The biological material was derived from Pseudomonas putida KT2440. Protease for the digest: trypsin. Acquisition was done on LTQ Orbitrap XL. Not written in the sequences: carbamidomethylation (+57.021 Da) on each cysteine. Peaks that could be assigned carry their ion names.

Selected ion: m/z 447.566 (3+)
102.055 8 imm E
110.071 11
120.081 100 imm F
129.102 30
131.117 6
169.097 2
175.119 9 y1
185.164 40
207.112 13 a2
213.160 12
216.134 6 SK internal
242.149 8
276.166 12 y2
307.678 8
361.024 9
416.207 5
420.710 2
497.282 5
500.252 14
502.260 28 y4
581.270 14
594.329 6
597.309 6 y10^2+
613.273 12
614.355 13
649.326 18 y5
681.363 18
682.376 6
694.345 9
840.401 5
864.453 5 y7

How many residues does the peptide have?
Residue count: 11.

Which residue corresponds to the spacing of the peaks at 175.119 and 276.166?
Here the gap is 101.047, a match for threonine (T) with its residue mass of 101.048.

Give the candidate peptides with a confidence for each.
FSELSKFPETR 99%

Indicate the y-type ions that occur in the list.
y1, y2, y4, y5, y7 and y10.

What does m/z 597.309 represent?
The ion observed at m/z 597.309 is y10^2+. It represents the last 10 residues (SELSKFPETR), charge 2+.

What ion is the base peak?
The peak at m/z 120.081 comes from imm F, that is, the immonium ion of phenylalanine.

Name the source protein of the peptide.
Phenylalanine--tRNA ligase beta subunit (pheT, Q88K22), residues 695 to 705.